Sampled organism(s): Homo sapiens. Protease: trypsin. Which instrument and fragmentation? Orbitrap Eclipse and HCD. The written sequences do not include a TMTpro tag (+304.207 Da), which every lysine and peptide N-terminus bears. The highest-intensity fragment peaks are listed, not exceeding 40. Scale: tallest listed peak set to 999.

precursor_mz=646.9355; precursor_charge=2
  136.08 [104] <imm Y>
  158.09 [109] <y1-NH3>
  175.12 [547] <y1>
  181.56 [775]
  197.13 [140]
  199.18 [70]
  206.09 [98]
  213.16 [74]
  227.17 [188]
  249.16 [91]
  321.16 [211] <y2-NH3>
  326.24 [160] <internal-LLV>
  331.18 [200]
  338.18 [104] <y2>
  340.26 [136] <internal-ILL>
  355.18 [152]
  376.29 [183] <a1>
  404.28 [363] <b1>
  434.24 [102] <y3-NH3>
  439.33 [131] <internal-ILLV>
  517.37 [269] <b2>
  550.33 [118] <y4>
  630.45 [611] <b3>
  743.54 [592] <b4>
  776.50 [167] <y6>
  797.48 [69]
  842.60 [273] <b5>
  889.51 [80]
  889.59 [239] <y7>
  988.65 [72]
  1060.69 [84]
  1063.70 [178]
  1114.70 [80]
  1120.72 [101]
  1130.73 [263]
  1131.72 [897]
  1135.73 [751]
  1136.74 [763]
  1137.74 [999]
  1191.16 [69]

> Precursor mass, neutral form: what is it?
(m/z − 1.00728) × 2 = 1291.856 Da.

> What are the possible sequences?
VILLVLYR
Reliability: high, 99%

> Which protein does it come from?
Structure-specific endonuclease subunit MUS81 (MUS81, Q96NY9), residues 140 to 147.

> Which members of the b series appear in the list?
b1, b2, b3, b4 and b5.